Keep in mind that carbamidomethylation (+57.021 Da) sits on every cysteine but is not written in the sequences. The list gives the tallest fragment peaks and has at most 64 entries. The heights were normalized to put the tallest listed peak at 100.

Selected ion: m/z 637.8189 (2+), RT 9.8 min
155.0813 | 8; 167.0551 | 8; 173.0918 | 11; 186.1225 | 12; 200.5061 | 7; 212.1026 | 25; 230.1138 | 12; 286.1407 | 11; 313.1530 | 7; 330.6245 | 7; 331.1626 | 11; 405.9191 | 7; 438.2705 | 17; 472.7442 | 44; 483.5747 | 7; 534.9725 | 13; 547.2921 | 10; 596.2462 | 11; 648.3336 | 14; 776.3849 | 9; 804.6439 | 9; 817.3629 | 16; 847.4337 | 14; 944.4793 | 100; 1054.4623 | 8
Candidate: ASATPAQTAQGGSK
ID confidence: strong
Chemical formula: C51H87N17O21 | Mass error: -2.3 ppm | Share of listed intensity explained: 66% | Termini: one end was not made by the enzyme
Assigned peaks: y(6) (547.2921) | y(7) (648.3336) | y(8) (776.3849) | y(9) (847.4337) | y(10) (944.4793) | y(10)++ (472.7442) | b(3) (230.1138) | b(4) (331.1626) | b(3)-H2O (212.1026) | b(4)-H2O (313.1530) | AT-H2O internal (155.0813) | AT internal (173.0918)

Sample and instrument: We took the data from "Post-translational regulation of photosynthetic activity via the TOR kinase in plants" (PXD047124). The biological material was derived from Nicotiana benthamiana. Sample details: material: leaf; treatment: biotin labelling; time: 2 h; extract: streptavidin enrichment of biotinylated proteins. Proteins were proteolysed with trypsin. The mass spectrometer used was Q Exactive, with HCD as the fragmentation method.